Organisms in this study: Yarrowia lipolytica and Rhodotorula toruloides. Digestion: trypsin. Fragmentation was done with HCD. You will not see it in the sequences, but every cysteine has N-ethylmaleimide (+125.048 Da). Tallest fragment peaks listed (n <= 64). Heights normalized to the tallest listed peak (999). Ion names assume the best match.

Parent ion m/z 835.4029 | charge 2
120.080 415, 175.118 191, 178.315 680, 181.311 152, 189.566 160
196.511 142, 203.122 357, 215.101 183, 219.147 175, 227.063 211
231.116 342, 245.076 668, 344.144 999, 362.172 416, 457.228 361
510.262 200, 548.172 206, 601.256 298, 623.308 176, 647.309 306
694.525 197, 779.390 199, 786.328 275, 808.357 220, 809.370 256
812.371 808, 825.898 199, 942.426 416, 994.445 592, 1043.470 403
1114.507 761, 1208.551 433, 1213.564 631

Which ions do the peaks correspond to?
215.101 is int DV, 227.063 is b2-H2O, 245.076 is b2, 344.144 is b3, 457.228 is b4, 601.256 is y4, 786.328 is y6, 942.426 is y8, 1043.470 is y9, 1114.507 is y10, 1213.564 is y11

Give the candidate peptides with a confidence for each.
EDVIVATGVGQHQMW
Certainty: 99%